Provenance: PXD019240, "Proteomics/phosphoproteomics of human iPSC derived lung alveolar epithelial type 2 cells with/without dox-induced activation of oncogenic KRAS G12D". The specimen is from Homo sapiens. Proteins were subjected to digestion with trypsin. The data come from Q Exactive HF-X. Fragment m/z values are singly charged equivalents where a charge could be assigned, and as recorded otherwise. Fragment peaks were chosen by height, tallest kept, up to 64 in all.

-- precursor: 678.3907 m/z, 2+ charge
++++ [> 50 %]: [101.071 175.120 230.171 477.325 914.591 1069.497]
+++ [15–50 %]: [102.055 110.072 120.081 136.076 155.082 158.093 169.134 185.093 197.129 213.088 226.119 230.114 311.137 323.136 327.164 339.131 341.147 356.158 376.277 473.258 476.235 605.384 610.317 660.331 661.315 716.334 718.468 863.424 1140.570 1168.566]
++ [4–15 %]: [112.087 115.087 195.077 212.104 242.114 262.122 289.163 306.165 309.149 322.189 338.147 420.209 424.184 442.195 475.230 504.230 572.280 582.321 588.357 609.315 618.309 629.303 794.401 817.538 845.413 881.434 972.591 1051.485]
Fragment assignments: {"376.277": "y1", "477.325": "y2", "605.384": "y3", "718.468": "y4", "817.538": "y5", "914.591": "y6", "213.088": "b2", "341.147": "b3", "442.195": "b4", "588.357": "y3-17", "195.077": "b2-18", "323.136": "b3-18", "424.184": "b4-18", "185.093": "a2", "327.164": "int(PQT)", "101.071": "imm. Q", "230.171": "intact tag"}
Candidates, best first:
1. DPQTPVLQTK(tmt): high, 99%
PTMs: a TMT 6/10/11-plex tag on K10
Error: +0.7 ppm
Intensity explained: 39%
Cleavages seen: 8 of 9
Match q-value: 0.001
Protein's organism: Homo sapiens
Precursor neutral mass: 1354.767 Da
Stretches of unproven order: D1-P2